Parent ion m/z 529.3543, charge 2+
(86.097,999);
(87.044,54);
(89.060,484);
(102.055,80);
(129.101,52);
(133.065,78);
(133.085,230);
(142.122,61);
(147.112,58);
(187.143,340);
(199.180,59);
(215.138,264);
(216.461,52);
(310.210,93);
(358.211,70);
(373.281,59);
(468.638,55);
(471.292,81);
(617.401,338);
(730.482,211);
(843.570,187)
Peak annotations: 86.10 is L/I immonium | 187.14 is a2 | 617.40 is y5 | 215.14 is b2 | 730.48 is y6 | 843.57 is y7 | 310.21 is b3-H2O | 471.29 is internal ILPF | 358.21 is internal LPF | 373.28 is y3 | 147.11 is y1 | 129.10 is y1-H2O
Potential peptides: {"LTILPFLIK": "99%"}
Elemental formula: C54H92N10O11 | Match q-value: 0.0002 | Protein's organism: Saccharomyces cerevisiae | Precursor neutral mass: 1056.694 Da

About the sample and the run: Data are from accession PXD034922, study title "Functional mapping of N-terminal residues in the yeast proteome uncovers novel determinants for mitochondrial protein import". Organism: Saccharomyces cerevisiae. The digest was prepared with trypsin. Note that the data were acquired on Q Exactive with HCD fragmentation.